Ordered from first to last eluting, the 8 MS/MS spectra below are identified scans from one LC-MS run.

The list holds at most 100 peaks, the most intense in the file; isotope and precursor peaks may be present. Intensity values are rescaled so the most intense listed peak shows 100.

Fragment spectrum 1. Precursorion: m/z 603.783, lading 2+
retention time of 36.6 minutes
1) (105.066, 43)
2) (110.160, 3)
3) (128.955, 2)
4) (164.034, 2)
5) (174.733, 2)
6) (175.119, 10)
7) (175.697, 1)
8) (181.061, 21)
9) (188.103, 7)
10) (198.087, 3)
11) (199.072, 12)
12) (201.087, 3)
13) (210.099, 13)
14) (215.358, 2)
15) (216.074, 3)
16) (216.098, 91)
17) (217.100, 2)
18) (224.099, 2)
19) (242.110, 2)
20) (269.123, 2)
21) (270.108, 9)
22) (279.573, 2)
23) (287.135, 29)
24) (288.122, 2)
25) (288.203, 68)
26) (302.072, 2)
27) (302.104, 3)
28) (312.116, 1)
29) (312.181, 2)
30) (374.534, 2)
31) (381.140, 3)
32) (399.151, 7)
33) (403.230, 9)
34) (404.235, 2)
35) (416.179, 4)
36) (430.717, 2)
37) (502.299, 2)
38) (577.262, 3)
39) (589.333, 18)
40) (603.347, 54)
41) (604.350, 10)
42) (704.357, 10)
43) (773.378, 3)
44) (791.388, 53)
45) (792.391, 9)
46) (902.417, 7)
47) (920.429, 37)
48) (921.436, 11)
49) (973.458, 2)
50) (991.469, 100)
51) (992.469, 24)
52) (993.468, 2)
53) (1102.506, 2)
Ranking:
- SQAESDSVDIR, 99%
Matched intensity: 75%
Peak identities: 991.47 -> y(9); 216.10 -> b(2); 288.20 -> y(2); 791.39 -> y(7); 920.43 -> y(8); 287.14 -> b(3); 992.47 -> y(9)+i; 589.33 -> y(5); 199.07 -> b(2)-NH3; 921.44 -> y(8)+i; 704.36 -> y(6); 175.12 -> y(1); 270.11 -> b(3)-NH3; 403.23 -> y(3); 792.39 -> y(7)+i; 902.42 -> y(8)-H2O; 399.15 -> b(4)-NH3; 188.10 -> a(2); 416.18 -> b(4); 198.09 -> b(2)-H2O; 201.09 -> AE internal; 773.38 -> y(7)-H2O; 1102.51 -> y(10)-NH3; 973.46 -> y(9)-H2O; 217.10 -> b(2)+i; 993.47 -> y(9)+2i; 404.24 -> y(3)+i; 269.12 -> b(3)-H2O; 502.30 -> y(4)

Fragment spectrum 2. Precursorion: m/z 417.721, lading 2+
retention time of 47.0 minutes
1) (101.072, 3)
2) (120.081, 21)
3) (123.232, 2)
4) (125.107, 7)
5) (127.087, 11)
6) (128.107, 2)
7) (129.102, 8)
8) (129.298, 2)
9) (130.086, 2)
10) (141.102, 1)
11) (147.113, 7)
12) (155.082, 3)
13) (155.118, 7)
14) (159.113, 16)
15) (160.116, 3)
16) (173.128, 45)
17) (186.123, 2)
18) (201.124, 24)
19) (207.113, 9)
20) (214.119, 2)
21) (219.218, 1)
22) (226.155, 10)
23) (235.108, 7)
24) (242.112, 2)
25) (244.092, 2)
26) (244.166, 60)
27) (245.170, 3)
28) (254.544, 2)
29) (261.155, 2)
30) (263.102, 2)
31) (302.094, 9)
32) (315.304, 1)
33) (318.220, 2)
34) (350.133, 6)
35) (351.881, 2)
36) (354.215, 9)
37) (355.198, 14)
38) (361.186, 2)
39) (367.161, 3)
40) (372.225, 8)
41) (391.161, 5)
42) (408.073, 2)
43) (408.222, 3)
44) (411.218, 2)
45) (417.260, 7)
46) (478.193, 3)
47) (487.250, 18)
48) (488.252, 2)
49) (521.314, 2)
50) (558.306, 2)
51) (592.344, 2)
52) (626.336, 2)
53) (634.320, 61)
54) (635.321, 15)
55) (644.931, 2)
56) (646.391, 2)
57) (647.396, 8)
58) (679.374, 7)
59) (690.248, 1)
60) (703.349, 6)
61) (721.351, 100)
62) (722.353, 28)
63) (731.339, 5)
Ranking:
- LSFDQPK, 99%
Matched intensity: 78%
Peak identities: 721.35 -> y(6); 634.32 -> y(5); 244.17 -> y(2); 173.13 -> a(2); 722.35 -> y(6)+i; 201.12 -> b(2); 120.08 -> immonium F; 487.25 -> y(4); 635.32 -> y(5)+i; 355.20 -> y(3)-NH3; 226.16 -> y(2)-H2O; 207.11 -> SF-CO internal; 354.22 -> y(3)-H2O; 129.10 -> y(1)-H2O; 372.23 -> y(3); 235.11 -> SF internal; 147.11 -> y(1); 350.13 -> SFD internal; 391.16 -> FDQ internal; 478.19 -> SFDQ internal; 101.07 -> immonium Q; 245.17 -> y(2)+i; 244.09 -> DQ internal; 263.10 -> FD internal; 130.09 -> y(1)-NH3; 488.25 -> y(4)+i

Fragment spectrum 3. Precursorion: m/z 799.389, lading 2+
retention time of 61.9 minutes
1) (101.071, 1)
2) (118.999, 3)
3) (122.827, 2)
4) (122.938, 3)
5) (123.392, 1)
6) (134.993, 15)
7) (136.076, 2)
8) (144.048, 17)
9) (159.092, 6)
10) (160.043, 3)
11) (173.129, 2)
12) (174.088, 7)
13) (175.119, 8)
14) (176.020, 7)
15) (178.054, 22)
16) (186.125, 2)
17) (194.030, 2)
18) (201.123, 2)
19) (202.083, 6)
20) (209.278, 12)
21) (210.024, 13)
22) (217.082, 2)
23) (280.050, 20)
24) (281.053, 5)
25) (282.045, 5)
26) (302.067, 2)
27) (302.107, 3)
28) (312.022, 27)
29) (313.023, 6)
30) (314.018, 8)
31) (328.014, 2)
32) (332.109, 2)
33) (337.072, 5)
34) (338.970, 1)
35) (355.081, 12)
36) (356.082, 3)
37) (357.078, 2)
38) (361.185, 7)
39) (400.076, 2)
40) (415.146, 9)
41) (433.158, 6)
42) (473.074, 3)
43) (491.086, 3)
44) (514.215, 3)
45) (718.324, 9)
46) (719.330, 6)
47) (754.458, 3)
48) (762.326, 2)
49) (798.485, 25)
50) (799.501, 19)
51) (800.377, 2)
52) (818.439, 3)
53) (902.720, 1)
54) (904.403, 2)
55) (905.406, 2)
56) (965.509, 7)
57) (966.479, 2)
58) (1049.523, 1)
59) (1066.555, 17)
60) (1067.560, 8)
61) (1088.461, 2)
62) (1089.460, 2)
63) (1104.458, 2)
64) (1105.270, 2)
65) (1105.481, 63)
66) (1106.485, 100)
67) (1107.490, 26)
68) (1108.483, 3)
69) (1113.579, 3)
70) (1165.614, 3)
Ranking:
- DTDTVTFNTQSGALK, 90%
Matched intensity: 22%
Peak identities: 1105.48 -> b(10)-H2O; 1066.56 -> y(10); 415.15 -> b(4)-H2O; 1067.56 -> y(10)+i; 965.51 -> y(9); 433.16 -> b(4); 514.22 -> b(5)-H2O; 818.44 -> y(8); 1165.61 -> y(11); 217.08 -> b(2); 173.13 -> TV-CO internal; 762.33 -> b(7)-H2O; 201.12 -> TV internal; 332.11 -> b(3); 1049.52 -> y(10)-NH3; 101.07 -> immonium Q

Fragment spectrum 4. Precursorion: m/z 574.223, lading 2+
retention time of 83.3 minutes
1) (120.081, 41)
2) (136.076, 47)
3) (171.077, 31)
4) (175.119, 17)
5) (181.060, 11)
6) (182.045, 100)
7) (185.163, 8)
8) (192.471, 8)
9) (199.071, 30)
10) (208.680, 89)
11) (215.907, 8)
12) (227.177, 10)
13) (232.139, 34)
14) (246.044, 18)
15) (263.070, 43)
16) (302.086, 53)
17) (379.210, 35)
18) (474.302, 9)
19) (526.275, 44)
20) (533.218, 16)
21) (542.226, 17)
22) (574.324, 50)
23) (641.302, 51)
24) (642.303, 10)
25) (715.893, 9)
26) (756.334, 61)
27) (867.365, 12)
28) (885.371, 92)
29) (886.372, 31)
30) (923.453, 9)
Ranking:
- DM[Oxidation]EDDFFGR, 99%
Matched intensity: 52%
Peak identities: 885.37 -> y(7); 756.33 -> y(6); 641.30 -> y(5); 526.28 -> y(4); 263.07 -> b(2); 120.08 -> immonium F; 379.21 -> y(3); 232.14 -> y(2); 886.37 -> y(7)+i; 199.07 -> b(2)-CH4SO; 175.12 -> y(1); 542.23 -> p-CH4SO²⁺; 867.37 -> y(7)-H2O; 642.30 -> y(5)+i

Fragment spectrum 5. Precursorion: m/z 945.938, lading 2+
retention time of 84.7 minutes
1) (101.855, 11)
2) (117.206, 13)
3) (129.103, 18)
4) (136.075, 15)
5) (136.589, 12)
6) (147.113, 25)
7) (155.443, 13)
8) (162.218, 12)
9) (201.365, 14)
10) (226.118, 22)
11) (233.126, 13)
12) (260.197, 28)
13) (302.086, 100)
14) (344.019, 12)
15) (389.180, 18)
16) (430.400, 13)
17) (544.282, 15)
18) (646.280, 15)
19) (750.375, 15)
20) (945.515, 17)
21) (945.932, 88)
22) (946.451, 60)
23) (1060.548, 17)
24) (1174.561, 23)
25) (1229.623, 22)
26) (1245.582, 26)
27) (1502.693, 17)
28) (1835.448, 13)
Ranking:
- YPQQEAYNFNNFDLK, 90%
Matched intensity: 45%
Peak identities: 945.93 -> p²⁺; 260.20 -> y(2); 1245.58 -> y(10); 147.11 -> y(1); 1174.56 -> y(9); 129.10 -> y(1)-H2O; 389.18 -> b(3); 1502.69 -> y(12); 136.08 -> immonium Y; 646.28 -> b(5); 750.38 -> y(6); 233.13 -> a(2)

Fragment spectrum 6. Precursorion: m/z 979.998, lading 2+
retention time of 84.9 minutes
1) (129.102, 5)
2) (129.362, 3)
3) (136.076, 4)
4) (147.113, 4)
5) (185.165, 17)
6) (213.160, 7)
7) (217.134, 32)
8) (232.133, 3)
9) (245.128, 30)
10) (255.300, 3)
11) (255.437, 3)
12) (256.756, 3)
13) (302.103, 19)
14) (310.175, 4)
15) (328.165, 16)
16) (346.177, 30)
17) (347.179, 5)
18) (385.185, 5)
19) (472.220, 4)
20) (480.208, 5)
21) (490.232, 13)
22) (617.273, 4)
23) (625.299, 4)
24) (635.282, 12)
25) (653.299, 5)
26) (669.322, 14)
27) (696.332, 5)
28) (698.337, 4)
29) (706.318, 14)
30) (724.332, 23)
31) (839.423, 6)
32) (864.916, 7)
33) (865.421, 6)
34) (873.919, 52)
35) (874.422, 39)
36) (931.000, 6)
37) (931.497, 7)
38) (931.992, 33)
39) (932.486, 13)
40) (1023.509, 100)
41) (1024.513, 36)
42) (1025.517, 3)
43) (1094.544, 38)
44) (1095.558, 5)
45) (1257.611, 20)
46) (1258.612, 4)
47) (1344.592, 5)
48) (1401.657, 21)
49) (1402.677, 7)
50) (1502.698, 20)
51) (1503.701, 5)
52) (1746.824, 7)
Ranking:
- IVPFTGSYAPSGLGGASSYK, 99%
Matched intensity: 74%
Peak identities: 1023.51 -> y(11); 873.92 -> y(18)²⁺; 874.42 -> y(18)²⁺+i; 1094.54 -> y(12); 1024.51 -> y(11)+i; 217.13 -> PF-CO internal; 245.13 -> PF internal; 346.18 -> PFT internal; 1401.66 -> y(15); 1257.61 -> y(13); 1502.70 -> y(16); 185.17 -> a(2); 328.17 -> PFT-H2O internal; 669.32 -> y(7); 490.23 -> PFTGS internal; 1746.82 -> y(18); 213.16 -> b(2); 864.92 -> y(18)-H2O²⁺; 865.42 -> y(18)-H2O²⁺+i; 839.42 -> y(9); 129.10 -> y(1)-H2O; 347.18 -> PFT internal+i; 1503.70 -> y(16)+i; 136.08 -> immonium Y; 1258.61 -> y(13)+i; 310.18 -> y(2); 147.11 -> y(1); 1025.52 -> y(11)+2i

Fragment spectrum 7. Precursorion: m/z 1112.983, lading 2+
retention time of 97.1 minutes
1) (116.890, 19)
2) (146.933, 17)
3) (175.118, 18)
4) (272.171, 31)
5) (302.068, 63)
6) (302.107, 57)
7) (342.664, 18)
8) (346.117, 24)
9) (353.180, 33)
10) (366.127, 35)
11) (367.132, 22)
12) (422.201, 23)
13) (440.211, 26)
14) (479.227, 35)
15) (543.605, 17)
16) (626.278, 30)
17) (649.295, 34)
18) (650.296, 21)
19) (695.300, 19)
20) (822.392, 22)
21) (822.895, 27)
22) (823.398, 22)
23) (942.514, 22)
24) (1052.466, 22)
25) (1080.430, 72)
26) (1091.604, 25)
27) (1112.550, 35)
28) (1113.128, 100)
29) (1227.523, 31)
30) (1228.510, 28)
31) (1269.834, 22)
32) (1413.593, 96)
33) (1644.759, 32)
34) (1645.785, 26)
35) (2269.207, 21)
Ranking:
- [Gln->pyro-Glu]-QLQSGESVWFGC[Carbamidomethyl]DVGQSSDR, 90%
Matched intensity: 38%
Peak identities: 1413.59 -> y(12); 1080.43 -> y(10); 479.23 -> b(5)-H2O; 649.30 -> y(6); 353.18 -> b(3); 1227.52 -> y(11); 626.28 -> b(6); 440.21 -> b(4); 422.20 -> b(4)-H2O; 650.30 -> y(6)+i; 695.30 -> b(7)-H2O; 175.12 -> y(1)

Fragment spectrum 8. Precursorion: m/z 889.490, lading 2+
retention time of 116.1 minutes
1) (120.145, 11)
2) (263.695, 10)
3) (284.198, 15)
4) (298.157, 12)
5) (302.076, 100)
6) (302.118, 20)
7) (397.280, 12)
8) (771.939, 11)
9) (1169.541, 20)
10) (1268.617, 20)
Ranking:
- LLGILVDSNYLEFGPK, 90%
Matched intensity: 29%
Peak identities: 1169.54 -> y(10); 1268.62 -> y(11); 284.20 -> b(3); 397.28 -> b(4)

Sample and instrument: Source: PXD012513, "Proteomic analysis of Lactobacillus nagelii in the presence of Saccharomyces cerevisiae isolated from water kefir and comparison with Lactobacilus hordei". Sample details: organism: Liquorilactobacillus hordei; strain: TMW 1.1822; material: whole culture cells; treatment: none (single culture); time: 10 hour; medium: water kefir medium. Proteolytic enzyme: trypsin. The instrument in this experiment was Q Exactive HF; ions were fragmented by HCD.